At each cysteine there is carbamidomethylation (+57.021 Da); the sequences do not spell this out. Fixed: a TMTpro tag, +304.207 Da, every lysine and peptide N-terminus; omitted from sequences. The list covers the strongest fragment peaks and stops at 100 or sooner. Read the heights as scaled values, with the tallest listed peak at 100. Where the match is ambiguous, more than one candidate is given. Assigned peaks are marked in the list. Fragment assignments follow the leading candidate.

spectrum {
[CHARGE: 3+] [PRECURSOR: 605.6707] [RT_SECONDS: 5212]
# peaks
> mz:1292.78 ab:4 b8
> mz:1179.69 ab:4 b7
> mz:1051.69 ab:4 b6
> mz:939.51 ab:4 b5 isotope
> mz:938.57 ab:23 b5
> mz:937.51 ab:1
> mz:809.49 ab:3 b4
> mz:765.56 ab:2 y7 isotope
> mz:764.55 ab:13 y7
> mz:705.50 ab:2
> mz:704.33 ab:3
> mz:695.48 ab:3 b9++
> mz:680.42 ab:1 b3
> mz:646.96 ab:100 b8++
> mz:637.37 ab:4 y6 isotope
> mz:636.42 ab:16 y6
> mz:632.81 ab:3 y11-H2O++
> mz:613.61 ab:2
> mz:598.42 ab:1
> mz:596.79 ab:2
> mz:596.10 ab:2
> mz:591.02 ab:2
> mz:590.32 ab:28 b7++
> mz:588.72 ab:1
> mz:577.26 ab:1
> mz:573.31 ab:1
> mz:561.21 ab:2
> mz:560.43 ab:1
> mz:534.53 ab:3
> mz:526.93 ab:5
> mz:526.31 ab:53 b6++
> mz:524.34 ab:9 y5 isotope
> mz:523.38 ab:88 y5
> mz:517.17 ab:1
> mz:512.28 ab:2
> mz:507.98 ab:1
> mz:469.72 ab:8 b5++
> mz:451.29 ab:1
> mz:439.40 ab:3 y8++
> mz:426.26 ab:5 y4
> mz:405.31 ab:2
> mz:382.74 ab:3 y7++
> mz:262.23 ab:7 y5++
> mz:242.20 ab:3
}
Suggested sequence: LDFEEIQIPPGPR, probability 99%
PTMs: only the fixed ones; Chemical formula: C77[13C]7H132N18[15N]2O24; Calculated mass: 1813.9899 Da; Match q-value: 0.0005; Species: Streptomyces venezuelae; Neutral mass: 1813.990 Da

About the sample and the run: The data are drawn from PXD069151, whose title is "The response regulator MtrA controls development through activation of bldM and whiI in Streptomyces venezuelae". The sample was prepared from Streptomyces venezuelae. Mycelium from 5-day agar colonies lysed (SDS, French press, boiling), methanol/chloroform precipitated, trypsin digested, TMT16plex (12 channels) labelled, pooled, high-pH reversed-phase fractionated, analysed on Orbitrap Eclipse with RTS. Sample details: strain: NRRL B-65442; material: mycelium from agar colonies; time: 5 days; mixed channels: wild type and mtrA deletion, each on MYM agar and R2YE agar; genome: NZ_CP018074.1. The digestion used trypsin. Spectra were recorded on Orbitrap Eclipse using CID fragmentation. MS2 resolution: low (0.5 m/z tolerance).